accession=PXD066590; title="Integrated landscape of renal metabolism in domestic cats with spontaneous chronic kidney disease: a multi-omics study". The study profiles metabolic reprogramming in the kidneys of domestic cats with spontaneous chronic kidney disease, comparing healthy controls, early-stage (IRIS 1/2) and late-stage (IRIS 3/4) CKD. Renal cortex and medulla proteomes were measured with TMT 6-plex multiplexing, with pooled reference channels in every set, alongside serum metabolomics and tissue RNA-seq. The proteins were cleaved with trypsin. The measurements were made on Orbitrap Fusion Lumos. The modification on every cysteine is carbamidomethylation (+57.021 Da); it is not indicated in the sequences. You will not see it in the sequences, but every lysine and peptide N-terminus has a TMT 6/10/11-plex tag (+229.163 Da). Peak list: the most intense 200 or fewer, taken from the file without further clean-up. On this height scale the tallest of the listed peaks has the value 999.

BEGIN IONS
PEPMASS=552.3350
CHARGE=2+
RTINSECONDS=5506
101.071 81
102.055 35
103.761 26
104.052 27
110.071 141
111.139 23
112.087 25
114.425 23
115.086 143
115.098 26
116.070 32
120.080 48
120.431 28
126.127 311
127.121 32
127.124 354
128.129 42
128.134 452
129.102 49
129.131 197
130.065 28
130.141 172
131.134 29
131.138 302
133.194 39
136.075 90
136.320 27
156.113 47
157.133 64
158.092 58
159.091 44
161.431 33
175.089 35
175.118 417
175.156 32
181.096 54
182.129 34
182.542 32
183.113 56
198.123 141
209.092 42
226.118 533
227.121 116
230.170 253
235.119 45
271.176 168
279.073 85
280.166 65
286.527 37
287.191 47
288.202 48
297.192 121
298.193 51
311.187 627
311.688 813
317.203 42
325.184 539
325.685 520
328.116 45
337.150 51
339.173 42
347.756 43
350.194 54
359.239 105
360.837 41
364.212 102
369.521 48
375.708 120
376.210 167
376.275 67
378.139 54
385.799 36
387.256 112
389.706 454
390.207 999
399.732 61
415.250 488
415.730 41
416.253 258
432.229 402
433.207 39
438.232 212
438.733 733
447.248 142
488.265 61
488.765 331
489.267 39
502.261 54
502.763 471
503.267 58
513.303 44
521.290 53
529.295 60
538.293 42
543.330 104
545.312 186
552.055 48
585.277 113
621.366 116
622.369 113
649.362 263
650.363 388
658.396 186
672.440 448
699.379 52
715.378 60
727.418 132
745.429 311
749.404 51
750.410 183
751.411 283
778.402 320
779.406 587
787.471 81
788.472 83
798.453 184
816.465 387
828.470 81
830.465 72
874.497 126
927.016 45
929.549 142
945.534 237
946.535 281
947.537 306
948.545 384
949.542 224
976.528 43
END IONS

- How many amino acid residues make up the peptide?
  The peptide is 8 residues long.

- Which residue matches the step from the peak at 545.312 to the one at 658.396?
  The gap is 113.084, which matches leucine or isoleucine (L/I), residue mass 113.084.

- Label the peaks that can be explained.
  175.118 = y1+ +R, 288.202 = y2+ +I, 359.239 = y3+ +A, 672.440 = y6+ +LLS, 787.471 = y7+ +D, 317.203 = b1+ +S, 432.229 = b2+ +D, 545.312 = b3+ +L, 658.396 = b4+ +L, 745.429 = b5+ +S, 816.465 = b6+ +A, 929.549 = b7+ +I, 158.092 = y1-NH3+, 271.176 = y2-NH3+, 727.418 = b5-H2O+, 798.453 = b6-H2O+, 788.472 = a6+, 543.330 = precursor-H2O++, 112.087 = imm. R-NH3, 230.170 = cleaved tag, 126.127 = reporter, 127.121 = reporter, 127.124 = reporter, 128.129 = reporter, 128.134 = reporter, 129.131 = reporter, 130.141 = reporter, 131.134 = reporter, 131.138 = reporter

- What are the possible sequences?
  SDLLSAIR
Estimated confidence: 99%